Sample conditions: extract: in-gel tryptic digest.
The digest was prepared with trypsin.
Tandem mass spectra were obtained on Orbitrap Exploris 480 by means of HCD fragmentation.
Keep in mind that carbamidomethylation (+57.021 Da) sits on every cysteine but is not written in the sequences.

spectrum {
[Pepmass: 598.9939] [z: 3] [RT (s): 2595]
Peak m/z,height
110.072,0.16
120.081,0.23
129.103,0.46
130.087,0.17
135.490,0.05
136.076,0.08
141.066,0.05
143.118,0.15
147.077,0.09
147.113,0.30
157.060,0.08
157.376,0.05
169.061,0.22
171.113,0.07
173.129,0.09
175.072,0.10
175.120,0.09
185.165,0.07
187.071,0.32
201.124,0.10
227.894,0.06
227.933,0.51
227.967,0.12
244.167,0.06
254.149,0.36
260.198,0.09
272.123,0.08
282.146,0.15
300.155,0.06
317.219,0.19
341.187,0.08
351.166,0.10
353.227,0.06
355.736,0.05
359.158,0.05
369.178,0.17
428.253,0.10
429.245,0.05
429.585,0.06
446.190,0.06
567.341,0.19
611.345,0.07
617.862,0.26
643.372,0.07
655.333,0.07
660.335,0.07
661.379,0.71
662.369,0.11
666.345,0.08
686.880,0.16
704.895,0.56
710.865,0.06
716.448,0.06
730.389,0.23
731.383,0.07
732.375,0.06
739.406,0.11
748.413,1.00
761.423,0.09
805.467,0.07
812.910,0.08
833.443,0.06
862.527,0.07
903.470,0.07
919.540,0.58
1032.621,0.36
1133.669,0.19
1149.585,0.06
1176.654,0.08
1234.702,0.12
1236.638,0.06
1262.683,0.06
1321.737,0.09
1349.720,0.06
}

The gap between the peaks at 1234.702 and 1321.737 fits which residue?
A residue mass of 87.032, that of serine (S), matches the observed gap of 87.035.

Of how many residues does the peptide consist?
Residue count: 17.

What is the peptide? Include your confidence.
  EGISSSTTLGFRIEGIK - 0.99

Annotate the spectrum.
[(147.113, "y1"), (260.198, "y2"), (317.219, "y3"), (862.527, "y7"), (919.540, "y8"), (1032.621, "y9"), (1133.669, "y10"), (567.341, "y10++"), (1234.702, "y11"), (617.862, "y11++"), (1321.737, "y12"), (661.379, "y12++"), (704.895, "y13++"), (748.413, "y14++"), (187.071, "b2"), (300.155, "b3"), (1236.638, "b12"), (1349.720, "b13"), (129.103, "y1-H2O"), (130.087, "y1-NH3"), (428.253, "y4-H2O"), (739.406, "y14-H2O++"), (169.061, "b2-H2O"), (282.146, "b3-H2O"), (369.178, "b4-H2O"), (666.345, "b13-H2O++"), (143.118, "GI-CO internal"), (147.077, "SS-CO internal"), (157.060, "SS-H2O internal"), (171.113, "GI internal"), (173.129, "IS-CO internal"), (175.072, "SS internal"), (201.124, "IS internal"), (120.081, "immonium F")]

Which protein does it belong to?
Inositol-trisphosphate 3-kinase A (Itpka, Q8R071, Mus musculus), residues 318 to 334 (shared; other genes: 2).